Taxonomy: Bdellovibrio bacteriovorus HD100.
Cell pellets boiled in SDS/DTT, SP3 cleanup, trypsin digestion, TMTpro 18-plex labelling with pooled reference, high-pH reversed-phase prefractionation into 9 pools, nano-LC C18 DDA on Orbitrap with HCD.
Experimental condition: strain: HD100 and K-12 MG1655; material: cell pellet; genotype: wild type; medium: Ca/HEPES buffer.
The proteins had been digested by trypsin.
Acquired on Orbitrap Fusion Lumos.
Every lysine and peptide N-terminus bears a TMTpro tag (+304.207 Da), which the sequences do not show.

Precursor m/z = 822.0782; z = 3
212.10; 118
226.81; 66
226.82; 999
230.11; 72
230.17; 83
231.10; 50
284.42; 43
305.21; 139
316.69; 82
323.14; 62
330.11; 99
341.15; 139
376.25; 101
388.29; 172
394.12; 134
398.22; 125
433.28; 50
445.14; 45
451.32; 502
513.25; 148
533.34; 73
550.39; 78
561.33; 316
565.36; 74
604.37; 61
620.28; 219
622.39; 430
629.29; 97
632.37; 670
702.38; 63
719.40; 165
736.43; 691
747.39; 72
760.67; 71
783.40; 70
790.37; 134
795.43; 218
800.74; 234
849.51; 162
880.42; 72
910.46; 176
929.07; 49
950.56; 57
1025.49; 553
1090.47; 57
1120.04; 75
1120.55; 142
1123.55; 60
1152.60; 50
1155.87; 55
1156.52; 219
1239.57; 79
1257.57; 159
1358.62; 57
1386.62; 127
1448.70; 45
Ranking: {"AGQAYDDMTEQTINGNK": "confident"}
Mods: only the fixed ones
Molecular formula: C91[13C]14H168N24[15N]4O37S
Matched intensity: 57%
Backbone bonds with an ion: 15 of 16
Taxon: Bdellovibrio bacteriovorus
Observed mass: 2463.213 Da
Stretches of unproven order: M8-T9
Fragment annotation:
m/z 451.32: y1 +K
m/z 565.36: y2 +N
m/z 622.39: y3 +G
m/z 736.43: y4 +N
m/z 849.51: y5 +I
m/z 950.56: y6 +T
m/z 376.25: b1 +A
m/z 433.28: b2 +G
m/z 561.33: b3 +Q
m/z 632.37: b4 +A
m/z 795.43: b5 +Y
m/z 910.46: b6 +D
m/z 1025.49: b7 +D
m/z 1257.57: b9 +MT
m/z 1386.62: b10 +E
m/z 604.37: y3-H2O
m/z 719.40: y4-NH3
m/z 1239.57: b9-H2O
m/z 533.34: a3
m/z 1358.62: a10
m/z 212.10: internal-QT-H2O
m/z 230.11: internal-QT
m/z 231.10: internal-TE
m/z 394.12: internal-YDD
m/z 305.21: whole tag